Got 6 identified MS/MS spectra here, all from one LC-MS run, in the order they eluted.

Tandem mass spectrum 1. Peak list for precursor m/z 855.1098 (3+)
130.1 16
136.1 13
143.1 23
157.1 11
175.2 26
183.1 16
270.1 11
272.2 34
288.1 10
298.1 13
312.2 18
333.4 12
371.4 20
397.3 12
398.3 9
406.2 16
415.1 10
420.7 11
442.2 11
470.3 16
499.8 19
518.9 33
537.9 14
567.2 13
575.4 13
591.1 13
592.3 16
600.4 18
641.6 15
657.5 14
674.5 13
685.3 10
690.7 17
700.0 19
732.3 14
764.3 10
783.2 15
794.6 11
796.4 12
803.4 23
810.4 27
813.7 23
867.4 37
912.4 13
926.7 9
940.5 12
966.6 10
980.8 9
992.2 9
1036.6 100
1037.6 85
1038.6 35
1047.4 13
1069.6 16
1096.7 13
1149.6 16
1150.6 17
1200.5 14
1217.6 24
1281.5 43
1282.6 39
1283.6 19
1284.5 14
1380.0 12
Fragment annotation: 175.2 is y1 +R, 312.2 is y2 +H, 810.4 is y6, 1036.6 is y8 +PE, 518.9 is y8++, 1149.6 is y9 +L, 575.4 is y9++, 926.7 is y16++, 143.1 is b2 +AA, 272.2 is b3 +E, 371.4 is b4 +V, 470.3 is b5 +V, 499.8 is b10++, 1069.6 is b11 +A, 764.3 is b15++, 674.5 is y11-H2O++, 157.1 is y1-H2O or y2++
Candidate peptides:
- AAEVVKNTNAAEESLPEIQKEHR (99%)
Formula: C108H179N33O39
Calculated monoisotopic mass: 2562.3038 Da
Explained intensity: 33%
Organism: Homo sapiens

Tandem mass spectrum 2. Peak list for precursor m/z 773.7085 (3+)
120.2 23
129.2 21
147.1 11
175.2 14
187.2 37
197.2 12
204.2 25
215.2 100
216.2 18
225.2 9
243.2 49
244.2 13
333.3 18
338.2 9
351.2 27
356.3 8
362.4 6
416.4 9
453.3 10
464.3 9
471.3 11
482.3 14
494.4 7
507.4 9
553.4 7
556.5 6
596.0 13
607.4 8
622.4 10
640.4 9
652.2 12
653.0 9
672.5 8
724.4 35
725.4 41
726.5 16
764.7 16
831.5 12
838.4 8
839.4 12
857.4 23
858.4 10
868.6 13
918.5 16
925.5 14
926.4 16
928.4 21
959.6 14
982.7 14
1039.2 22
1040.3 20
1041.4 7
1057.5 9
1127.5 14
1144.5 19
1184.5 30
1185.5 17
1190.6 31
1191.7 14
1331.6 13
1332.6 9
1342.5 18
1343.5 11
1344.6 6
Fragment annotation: 147.1 is y1 +K, 204.2 is y2 +G, 351.2 is y3 +F, 482.3 is y4 +M, 553.4 is y5 +A, 640.4 is y6 +S, 857.4 is y8 +NC, 928.4 is y9 +A, 1057.5 is y10 +E, 1144.5 is y11 +S, 1342.5 is y13 +PT, 868.6 is y16++ +HKQ, 982.7 is y18++ +DL, 1039.2 is y19++ +L, 243.2 is b2 +EL, 356.3 is b3 +L, 471.3 is b4 +D, 129.2 is y1-H2O, 187.2 is y2-NH3, 333.3 is y3-H2O, 464.3 is y4-H2O, 839.4 is y8-H2O, 1127.5 is y11-NH3, 225.2 is b2-H2O, 338.2 is b3-H2O, 453.3 is b4-H2O, 959.6 is b8-H2O, 215.2 is a2, 556.5 is a5, 831.5 is b7-H2O or b15-H2O++, 120.2 is immonium F, 858.4 is y8 iso1, 1343.5 is y13 iso1
Candidate peptides:
- ELLDLHKQPTSEANCSAMFGK (90%)
Organism: Homo sapiens

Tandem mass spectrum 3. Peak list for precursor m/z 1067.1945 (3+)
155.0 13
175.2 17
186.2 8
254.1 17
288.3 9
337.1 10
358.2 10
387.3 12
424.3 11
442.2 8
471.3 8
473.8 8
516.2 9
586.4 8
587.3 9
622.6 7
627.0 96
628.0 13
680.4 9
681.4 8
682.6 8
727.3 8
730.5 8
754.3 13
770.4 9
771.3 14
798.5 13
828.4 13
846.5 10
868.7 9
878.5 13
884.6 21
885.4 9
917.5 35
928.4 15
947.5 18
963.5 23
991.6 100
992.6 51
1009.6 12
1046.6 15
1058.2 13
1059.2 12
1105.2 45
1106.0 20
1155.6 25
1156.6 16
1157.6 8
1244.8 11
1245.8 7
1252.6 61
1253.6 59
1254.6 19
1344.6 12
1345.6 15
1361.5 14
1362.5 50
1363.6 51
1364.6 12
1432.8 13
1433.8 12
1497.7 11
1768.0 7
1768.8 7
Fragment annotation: 175.2 is y1 +R, 288.3 is y2 +L, 727.3 is y6, 798.5 is y7 +A, 1155.6 is y10 +PME, 1252.6 is y11 +P, 627.0 is y11++, 1768.0 is y16, 884.6 is y16++, 928.4 is y17++ +S, 1105.2 is y21++, 680.4 is b6, 878.5 is b8 +PT, 991.6 is b9 +I, 1244.8 is b12 +PGV, 1345.6 is b13 +T, 1432.8 is b14 +S, 1344.6 is b26++, 1363.6 is y12-H2O, 424.3 is a4, 992.6 is b9 iso1, 1156.6 is y10 iso1, 1245.8 is b12 iso1, 1253.6 is y11 iso1, 1364.6 is y12-H2O iso1, 1433.8 is b14 iso1, 1768.8 is y16 iso1
Candidate peptides:
- TPPRDLPTIPGVTSPSSDEPPMEASQSHLR (90%)
Formula: C136H219N39O48S
Calculated monoisotopic mass: 3198.5615 Da
Explained intensity: 59%
Organism: Homo sapiens

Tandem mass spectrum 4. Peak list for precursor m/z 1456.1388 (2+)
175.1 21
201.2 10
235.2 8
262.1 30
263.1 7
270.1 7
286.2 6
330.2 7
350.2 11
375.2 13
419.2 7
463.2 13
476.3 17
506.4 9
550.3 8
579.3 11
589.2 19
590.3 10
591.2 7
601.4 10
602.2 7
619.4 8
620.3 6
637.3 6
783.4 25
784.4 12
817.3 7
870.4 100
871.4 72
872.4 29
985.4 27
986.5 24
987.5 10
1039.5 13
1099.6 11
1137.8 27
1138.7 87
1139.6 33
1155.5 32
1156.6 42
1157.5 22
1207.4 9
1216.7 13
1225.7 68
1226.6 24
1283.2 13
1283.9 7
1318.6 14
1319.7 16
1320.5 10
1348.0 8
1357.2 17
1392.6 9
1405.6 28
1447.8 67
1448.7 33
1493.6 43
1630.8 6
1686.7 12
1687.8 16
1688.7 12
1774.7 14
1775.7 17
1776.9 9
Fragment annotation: 175.1 is y1 +R, 262.1 is y2 +S, 375.2 is y3 +I, 476.3 is y4 +T, 579.3 is y5 +C, 783.4 is y7 +GF, 870.4 is y8 +S, 985.4 is y9 +D, 1155.5 is y11 +GL, 1318.6 is y12 +Y, 1405.6 is y13 +S, 1686.7 is y16 +GHS, 201.2 is b2 +LS, 463.2 is b4 +FD, 550.3 is b5 +S, 637.3 is b6 +S, 330.2 is b3-H2O, 619.4 is b6-H2O, 817.3 is b8-H2O, 1207.4 is b12-H2O, 784.4 is y7 iso1, 871.4 is y8 iso1
Candidate peptides:
- LSFDSSPTSSTDGHSSYGLDSGFCTISR (90%)
Organism: Homo sapiens

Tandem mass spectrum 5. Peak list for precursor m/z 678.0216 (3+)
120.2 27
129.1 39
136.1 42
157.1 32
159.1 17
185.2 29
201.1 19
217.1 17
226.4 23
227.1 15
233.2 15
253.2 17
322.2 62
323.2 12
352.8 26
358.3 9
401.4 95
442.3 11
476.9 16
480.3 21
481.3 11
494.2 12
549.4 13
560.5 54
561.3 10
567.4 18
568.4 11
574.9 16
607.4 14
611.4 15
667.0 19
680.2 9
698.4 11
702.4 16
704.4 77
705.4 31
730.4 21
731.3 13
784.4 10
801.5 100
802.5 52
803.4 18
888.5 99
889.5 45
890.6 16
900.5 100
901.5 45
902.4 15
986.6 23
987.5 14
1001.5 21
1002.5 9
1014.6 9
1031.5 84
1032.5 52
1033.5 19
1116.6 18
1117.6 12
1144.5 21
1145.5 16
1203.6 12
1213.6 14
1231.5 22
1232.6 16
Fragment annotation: 322.2 is y2 +FR, 494.2 is y4 +GD, 704.4 is y6 +PL, 352.8 is y6++, 801.5 is y7 +P, 401.4 is y7++, 888.5 is y8 +S, 1001.5 is y9 +I, 136.1 is b2++ +LR, 611.4 is b5 +DLL, 698.4 is b6 +S, 900.5 is b8 +SD, 1031.5 is b9 +M, 1144.5 is b10 +I, 1231.5 is b11 +S, 157.1 is y1-H2O, 784.4 is y7-NH3, 702.4 is y13-H2O++, 253.2 is b2-NH3, 480.3 is b4-H2O, 607.4 is y5 or b11-H2O++, 120.2 is immonium F, 705.4 is y6 iso1, 802.5 is y7 iso1, 889.5 is y8 iso1, 901.5 is b8 iso1, 1002.5 is y9 iso1, 1032.5 is b9 iso1, 1145.5 is b10 iso1, 1232.6 is b11 iso1
Candidate peptides:
- LRDLLSSDMISPPLGDFR (99%)
Formula: C89H146N24O28S
Calculated monoisotopic mass: 2031.0459 Da
Explained intensity: 67%
Organism: Homo sapiens

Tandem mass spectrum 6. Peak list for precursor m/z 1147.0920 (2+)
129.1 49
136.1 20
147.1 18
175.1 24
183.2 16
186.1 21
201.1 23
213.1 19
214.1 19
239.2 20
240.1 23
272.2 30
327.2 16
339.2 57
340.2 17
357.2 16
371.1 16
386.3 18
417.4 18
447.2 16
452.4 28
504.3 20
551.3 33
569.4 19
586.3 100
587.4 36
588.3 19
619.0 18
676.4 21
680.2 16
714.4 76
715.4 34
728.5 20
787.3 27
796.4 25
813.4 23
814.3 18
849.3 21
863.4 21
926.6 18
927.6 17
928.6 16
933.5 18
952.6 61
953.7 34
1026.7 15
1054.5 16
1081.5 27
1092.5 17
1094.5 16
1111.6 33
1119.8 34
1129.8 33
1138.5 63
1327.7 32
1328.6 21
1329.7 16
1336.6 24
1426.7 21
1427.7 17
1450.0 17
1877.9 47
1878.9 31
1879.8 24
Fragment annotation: 175.1 is y1 +R, 272.2 is y2 +P, 933.5 is y8, 239.2 is b2-H2O, 240.1 is b2-NH3, 386.3 is y3 or b3, 1138.5 is parent-H2O++
Candidate peptides:
- QKEVQMNFLNQLTSVFNPR (90%)
Formula: C101H161N29O30S
Calculated monoisotopic mass: 2292.1685 Da
Explained intensity: 12%
Organism: Homo sapiens

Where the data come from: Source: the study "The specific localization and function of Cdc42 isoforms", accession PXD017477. Species sampled: Homo sapiens. Recorded for this sample: strain: HEK; material: cell lysate; extract: GFP-Trap immunoprecipitation, on-bead trypsin/LysC digest; time: 2 days after transfection. Enzyme used for proteolysis: trypsin. MS instrument: Orbitrap Fusion | fragmentation: HCD. The fragment scans are low resolution (about ±0.5 m/z).